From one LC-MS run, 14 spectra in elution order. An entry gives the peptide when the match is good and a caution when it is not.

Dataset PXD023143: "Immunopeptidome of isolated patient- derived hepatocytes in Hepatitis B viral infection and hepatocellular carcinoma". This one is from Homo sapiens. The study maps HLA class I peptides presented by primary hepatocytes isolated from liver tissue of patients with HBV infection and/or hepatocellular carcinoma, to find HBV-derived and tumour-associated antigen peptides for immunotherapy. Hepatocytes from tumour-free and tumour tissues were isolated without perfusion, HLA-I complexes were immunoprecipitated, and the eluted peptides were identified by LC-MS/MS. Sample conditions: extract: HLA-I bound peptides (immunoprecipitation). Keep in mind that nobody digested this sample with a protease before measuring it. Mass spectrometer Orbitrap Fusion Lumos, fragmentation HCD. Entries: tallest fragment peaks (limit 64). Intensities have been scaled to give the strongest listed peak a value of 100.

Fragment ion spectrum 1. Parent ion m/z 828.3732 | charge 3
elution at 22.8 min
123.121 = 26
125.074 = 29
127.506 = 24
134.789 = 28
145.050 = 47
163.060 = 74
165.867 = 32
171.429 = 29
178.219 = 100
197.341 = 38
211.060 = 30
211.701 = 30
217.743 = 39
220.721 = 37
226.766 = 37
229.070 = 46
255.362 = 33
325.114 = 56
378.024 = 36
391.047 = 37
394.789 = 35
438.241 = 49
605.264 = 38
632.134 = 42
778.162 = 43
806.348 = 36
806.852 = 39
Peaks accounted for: none
Peptide: no reliable match

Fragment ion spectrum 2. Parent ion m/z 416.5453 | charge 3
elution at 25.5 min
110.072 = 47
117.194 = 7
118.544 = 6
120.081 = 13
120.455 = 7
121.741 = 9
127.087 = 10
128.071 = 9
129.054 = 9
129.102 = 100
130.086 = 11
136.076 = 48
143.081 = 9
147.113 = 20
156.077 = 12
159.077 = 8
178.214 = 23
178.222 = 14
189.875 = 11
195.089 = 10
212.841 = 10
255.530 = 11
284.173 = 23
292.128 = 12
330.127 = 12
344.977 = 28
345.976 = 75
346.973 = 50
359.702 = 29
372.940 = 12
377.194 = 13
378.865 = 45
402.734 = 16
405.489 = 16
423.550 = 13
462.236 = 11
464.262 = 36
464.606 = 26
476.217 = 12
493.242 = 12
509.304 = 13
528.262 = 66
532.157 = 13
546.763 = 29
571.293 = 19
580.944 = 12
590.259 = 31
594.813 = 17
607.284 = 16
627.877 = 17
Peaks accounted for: 147.113 [y1]; 284.173 [y2]; 528.262 [y4]; 493.242 [b4]; 607.284 [b5]; 129.102 [y1-H2O]; 130.086 [y1-NH3]; 464.262 [y4-CH4SO]; 476.217 [b4-NH3]; 590.259 [b5-NH3]; 110.072 [immonium H]; 136.076 [immonium Y]
Peptide: KSNYNLPM[Oxidation]HK
Confidence: highly likely, 95%

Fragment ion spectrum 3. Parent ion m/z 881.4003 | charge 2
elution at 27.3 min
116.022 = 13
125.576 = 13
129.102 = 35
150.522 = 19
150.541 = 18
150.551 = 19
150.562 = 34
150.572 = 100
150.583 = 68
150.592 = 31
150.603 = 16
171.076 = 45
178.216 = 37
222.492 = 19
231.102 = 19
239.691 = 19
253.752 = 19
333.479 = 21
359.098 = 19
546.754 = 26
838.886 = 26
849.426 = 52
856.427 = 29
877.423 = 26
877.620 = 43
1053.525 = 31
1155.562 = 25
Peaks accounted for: none
Peptide: no peptide assigned

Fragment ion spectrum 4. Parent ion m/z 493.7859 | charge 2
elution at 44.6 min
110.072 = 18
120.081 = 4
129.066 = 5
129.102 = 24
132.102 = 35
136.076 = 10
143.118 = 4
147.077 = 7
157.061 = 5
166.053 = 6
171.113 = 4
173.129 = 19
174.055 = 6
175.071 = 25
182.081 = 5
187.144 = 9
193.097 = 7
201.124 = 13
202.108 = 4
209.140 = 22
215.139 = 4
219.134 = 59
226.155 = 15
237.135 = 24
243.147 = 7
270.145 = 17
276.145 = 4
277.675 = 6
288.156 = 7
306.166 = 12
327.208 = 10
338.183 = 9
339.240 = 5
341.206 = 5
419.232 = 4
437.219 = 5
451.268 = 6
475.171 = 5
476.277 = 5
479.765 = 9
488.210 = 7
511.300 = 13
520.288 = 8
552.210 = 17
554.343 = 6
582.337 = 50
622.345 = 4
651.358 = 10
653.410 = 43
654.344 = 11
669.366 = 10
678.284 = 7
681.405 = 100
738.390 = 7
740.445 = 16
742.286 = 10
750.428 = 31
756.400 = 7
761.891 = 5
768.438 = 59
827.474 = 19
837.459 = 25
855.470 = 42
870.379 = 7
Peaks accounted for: 132.102 [y1]; 219.134 [y2]; 306.166 [y3]; 476.277 [y5]; 511.300 [b5]; 582.337 [b6]; 681.405 [b7]; 341.206 [b7^2]; 768.438 [b8]; 855.470 [b9]; 201.124 [y2-H2O]; 288.156 [y3-H2O]; 750.428 [b8-H2O]; 837.459 [b9-H2O]; 419.232 [b9-H2O^2]; 554.343 [a6]; 653.410 [a7]; 740.445 [a8]; 827.474 [a9]; 143.118 [internal-VA-CO]; 147.077 [internal-SS-CO]; 157.061 [internal-SS-H2O]; 171.113 [internal-VA]; 175.071 [internal-SS]
Peptide: APRSVAVSSI
Confidence: highly likely, 90%

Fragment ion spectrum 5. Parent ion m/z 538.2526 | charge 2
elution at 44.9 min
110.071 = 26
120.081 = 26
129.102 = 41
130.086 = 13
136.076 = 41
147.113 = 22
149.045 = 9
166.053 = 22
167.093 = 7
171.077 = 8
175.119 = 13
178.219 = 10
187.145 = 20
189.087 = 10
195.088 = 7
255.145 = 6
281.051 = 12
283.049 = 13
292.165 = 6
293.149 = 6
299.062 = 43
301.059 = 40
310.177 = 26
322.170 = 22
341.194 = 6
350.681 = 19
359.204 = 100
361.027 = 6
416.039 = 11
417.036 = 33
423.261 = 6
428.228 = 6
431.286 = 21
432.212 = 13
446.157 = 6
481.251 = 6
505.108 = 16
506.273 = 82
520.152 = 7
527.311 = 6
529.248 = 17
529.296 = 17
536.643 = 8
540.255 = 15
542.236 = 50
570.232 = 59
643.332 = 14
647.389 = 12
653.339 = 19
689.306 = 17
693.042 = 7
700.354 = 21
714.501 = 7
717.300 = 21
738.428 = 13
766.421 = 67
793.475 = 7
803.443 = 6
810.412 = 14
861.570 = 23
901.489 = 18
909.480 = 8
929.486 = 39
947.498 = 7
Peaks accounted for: 175.119 [y1]; 359.204 [y3]; 506.273 [y4]; 643.332 [y5]; 322.170 [y5^2]; 700.354 [y6]; 350.681 [y6^2]; 432.212 [y7^2]; 570.232 [b5]; 717.300 [b6]; 341.194 [y3-H2O]; 542.236 [a5]; 689.306 [a6]; 529.248 [parent-H2O^2]; 110.071 [immonium H]; 120.081 [immonium F]; 136.076 [immonium Y]
Peptide: [Gln->pyro-Glu]-QTYGHFPSR
Confidence: almost certain, 98%

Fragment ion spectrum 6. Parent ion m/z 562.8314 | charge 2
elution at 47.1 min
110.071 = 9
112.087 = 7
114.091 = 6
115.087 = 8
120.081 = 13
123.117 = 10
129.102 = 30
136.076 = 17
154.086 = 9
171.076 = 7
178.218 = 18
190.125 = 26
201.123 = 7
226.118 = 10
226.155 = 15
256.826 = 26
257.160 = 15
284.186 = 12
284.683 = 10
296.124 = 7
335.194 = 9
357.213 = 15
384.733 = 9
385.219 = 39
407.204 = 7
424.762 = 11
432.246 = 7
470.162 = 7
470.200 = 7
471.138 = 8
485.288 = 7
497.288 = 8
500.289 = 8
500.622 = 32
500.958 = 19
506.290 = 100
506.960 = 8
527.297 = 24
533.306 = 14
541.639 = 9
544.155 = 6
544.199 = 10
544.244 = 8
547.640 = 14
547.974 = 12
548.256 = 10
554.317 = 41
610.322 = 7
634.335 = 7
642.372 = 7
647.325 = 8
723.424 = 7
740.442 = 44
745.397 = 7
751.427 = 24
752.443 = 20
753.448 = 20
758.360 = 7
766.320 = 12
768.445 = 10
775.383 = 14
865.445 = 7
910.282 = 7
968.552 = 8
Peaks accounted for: 357.213 [y3]; 740.442 [y6]; 968.552 [y8]; 385.219 [b3]; 335.194 [b5^2]; 768.445 [b6]; 384.733 [b6^2]; 497.288 [b8^2]; 114.091 [y1-H2O]; 723.424 [y6-NH3]; 751.427 [b6-NH3]; 554.317 [parent-NH3^2]; 112.087 [immonium R-NH3]
Peptide: RLDQRVPQI
Confidence: more likely than not, 70%

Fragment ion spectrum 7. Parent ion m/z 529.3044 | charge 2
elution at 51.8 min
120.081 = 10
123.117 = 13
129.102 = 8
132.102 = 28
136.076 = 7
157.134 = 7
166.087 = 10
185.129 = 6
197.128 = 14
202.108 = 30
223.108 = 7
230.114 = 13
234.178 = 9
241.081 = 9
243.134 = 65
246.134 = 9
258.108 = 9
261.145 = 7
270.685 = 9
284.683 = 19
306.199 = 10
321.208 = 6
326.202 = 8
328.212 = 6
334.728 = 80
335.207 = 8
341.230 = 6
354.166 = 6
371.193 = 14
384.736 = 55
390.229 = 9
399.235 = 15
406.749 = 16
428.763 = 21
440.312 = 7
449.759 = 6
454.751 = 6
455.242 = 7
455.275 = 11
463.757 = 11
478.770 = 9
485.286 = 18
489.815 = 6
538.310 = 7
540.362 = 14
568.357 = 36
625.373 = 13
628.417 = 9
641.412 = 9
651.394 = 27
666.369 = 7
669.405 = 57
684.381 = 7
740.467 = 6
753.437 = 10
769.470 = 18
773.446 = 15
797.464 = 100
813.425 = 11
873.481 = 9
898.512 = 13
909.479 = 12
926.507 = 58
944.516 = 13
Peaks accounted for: 132.102 [y1]; 261.145 [y2]; 669.405 [b6]; 335.207 [b6^2]; 797.464 [b7]; 399.235 [b7^2]; 926.507 [b8]; 463.757 [b8^2]; 243.134 [y2-H2O]; 371.193 [y3-H2O]; 538.310 [b5-H2O]; 651.394 [b6-H2O]; 326.202 [b6-H2O^2]; 390.229 [b7-H2O^2]; 909.479 [b8-NH3]; 454.751 [b8-H2O^2]; 455.242 [b8-NH3^2]; 641.412 [a6]; 769.470 [a7]; 898.512 [a8]; 230.114 [internal-QE-CO]; 258.108 [internal-QE]
Peptide: KARAELQEL
Confidence: about even, 60%

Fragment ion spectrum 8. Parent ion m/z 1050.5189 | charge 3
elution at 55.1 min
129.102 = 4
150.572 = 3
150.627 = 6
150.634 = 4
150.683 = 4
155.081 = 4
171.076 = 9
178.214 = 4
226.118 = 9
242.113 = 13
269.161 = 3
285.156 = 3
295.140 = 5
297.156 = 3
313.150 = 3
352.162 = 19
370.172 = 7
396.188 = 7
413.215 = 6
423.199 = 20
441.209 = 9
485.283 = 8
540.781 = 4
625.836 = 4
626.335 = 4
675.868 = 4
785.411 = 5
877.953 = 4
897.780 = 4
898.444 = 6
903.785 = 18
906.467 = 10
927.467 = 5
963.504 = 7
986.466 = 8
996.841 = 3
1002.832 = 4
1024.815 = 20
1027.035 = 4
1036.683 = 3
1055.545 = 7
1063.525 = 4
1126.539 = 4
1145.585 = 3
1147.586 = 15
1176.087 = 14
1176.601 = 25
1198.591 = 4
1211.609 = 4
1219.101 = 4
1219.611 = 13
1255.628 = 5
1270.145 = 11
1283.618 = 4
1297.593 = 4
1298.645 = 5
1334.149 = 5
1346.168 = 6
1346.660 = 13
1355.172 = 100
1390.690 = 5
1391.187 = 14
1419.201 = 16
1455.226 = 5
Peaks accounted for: none
Peptide: none found

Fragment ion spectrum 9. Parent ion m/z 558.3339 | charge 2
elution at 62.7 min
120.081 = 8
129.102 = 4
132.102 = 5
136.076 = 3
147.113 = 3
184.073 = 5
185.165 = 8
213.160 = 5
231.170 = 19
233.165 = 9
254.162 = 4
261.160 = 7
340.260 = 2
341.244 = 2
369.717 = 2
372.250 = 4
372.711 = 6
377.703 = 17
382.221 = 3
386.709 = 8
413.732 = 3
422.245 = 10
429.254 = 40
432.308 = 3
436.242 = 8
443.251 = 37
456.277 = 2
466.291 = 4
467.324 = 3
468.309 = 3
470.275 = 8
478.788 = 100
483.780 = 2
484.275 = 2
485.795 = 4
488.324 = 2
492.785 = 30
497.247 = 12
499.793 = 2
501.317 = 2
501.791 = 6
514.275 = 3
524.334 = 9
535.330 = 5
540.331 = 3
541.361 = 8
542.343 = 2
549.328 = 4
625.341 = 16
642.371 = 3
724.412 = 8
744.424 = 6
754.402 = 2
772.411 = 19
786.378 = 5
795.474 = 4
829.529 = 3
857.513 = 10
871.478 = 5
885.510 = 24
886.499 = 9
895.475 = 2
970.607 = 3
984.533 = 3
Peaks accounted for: 132.102 [y1]; 231.170 [y2]; 254.162 [b2]; 382.221 [b3]; 497.247 [b4]; 625.341 [b5]; 772.411 [b6]; 386.709 [b6^2]; 443.251 [b7^2]; 492.785 [b8^2]; 213.160 [y2-H2O]; 754.402 [b6-H2O]; 377.703 [b6-H2O^2]; 483.780 [b8-H2O^2]; 484.275 [b8-NH3^2]; 549.328 [parent-H2O^2]; 488.324 [internal-KFLV]; 120.081 [immonium F]
Peptide: RPQDKFLVL
Confidence: almost certain, 98%

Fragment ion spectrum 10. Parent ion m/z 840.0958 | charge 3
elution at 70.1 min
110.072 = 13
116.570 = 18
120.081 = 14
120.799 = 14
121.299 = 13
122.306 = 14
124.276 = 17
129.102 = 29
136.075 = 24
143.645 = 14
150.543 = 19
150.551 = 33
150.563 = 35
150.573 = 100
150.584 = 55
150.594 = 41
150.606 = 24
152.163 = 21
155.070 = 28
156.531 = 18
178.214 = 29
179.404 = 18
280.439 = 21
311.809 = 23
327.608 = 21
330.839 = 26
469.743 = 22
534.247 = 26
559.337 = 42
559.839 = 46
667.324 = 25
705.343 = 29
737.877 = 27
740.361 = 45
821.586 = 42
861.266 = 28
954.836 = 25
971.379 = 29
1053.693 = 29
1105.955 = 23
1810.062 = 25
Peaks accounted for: none
Peptide: no peptide assigned

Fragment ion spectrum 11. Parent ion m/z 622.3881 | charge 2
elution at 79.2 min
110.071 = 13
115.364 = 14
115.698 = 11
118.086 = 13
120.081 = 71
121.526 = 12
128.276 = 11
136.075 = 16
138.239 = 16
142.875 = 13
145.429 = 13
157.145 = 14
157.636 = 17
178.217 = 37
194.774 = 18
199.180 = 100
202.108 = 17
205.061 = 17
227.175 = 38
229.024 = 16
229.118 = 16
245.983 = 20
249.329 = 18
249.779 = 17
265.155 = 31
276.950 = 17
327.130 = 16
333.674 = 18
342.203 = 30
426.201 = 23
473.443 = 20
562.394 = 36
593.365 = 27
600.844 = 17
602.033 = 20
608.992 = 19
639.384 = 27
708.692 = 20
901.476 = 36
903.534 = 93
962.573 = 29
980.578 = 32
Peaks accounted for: none
Peptide: unknown

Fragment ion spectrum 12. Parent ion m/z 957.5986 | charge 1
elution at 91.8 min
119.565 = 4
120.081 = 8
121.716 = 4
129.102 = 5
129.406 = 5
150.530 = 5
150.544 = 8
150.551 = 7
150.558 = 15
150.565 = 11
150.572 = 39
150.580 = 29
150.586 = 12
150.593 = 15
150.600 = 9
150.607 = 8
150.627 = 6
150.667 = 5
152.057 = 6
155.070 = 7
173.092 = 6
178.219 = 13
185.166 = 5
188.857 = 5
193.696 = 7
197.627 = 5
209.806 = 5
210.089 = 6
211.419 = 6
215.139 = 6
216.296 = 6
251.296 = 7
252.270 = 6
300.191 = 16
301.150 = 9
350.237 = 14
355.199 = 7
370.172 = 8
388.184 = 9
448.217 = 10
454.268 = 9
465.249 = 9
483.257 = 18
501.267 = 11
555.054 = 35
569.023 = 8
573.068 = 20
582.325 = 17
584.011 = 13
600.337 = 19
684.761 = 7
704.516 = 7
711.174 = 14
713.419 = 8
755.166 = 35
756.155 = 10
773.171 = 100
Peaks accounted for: 173.092 [b2]; 301.150 [b3]; 388.184 [b4]; 501.267 [b5]; 600.337 [b6]; 713.419 [b7]; 370.172 [b4-H2O]; 483.257 [b5-H2O]; 582.325 [b6-H2O]
Peptide: TAQSLVIIL
Confidence: highly likely, 85%

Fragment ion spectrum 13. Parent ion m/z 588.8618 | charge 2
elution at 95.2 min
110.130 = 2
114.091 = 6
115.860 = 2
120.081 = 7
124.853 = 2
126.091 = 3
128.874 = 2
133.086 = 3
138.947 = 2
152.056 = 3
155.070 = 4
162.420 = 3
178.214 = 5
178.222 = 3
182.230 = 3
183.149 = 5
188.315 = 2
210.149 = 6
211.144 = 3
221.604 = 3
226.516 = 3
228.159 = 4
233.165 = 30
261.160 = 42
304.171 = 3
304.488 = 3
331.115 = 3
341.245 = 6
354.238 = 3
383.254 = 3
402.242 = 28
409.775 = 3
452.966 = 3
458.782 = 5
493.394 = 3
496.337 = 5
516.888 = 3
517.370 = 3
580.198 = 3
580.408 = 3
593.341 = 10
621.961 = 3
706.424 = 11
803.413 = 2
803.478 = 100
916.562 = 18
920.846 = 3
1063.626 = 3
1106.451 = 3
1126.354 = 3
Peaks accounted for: 593.341 [y5]; 706.424 [y6]; 803.478 [y7]; 402.242 [y7^2]; 916.562 [y8]; 458.782 [y8^2]; 1063.626 [y9]; 261.160 [b2]; 233.165 [a2]; 183.149 [internal-LP-CO]; 211.144 [internal-LP]; 120.081 [immonium F]
Peptide: IFLPILRTGF
Confidence: highly likely, 95%

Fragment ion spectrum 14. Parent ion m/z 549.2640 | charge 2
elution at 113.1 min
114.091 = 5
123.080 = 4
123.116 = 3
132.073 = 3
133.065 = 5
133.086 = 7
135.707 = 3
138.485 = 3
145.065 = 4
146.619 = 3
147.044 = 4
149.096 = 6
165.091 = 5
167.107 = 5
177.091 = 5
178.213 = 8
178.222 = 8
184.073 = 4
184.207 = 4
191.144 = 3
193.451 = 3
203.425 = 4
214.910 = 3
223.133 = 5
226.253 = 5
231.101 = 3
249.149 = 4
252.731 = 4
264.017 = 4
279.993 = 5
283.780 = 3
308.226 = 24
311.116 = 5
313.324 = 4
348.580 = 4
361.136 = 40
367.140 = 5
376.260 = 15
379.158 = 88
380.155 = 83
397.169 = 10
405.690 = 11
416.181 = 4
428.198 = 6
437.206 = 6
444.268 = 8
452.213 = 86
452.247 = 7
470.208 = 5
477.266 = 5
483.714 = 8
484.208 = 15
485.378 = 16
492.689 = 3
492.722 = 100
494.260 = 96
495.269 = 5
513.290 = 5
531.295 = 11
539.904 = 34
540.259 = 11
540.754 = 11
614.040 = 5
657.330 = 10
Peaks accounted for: none
Peptide: unidentified